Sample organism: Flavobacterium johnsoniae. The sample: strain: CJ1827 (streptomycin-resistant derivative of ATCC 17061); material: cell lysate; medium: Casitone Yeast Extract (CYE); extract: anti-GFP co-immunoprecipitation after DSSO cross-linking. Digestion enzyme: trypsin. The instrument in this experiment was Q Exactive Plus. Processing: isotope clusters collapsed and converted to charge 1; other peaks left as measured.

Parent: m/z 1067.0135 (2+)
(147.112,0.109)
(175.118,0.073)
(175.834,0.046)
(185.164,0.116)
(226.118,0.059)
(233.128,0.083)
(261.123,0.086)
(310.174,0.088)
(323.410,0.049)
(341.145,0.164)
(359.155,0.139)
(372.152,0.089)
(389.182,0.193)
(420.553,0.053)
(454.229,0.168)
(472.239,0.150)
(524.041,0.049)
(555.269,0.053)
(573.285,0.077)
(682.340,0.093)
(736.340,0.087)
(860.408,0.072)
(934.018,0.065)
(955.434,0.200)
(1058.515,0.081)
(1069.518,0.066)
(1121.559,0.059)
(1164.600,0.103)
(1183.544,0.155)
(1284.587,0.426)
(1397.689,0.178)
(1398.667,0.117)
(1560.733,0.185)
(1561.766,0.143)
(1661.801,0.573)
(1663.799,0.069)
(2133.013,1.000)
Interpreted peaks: y1 147.112 | y2 310.174 | y6 682.340 | y9 955.434 | y11 1183.544 | y12 1284.587 | y13 1397.689 | y14 1560.733 | y15 1661.801 | b3 359.155 | b4 472.239 | b5 573.285 | b3-H2O 341.145 | b4-H2O 454.229 | b5-H2O 555.269 | parent 2133.013
Peptide matches:
1) SDK(fo)ITYLTDIGSESGDLYK, 0.55
2) (fo)-SDKITYLTDIGSESGDLYK, 0.25
3) something else, 0.20
Same sequence; the site is what is uncertain.
Source protein: DUF4861 domain-containing protein (Fjoh_3122, A5FF84)
Protein's organism: Flavobacterium johnsoniae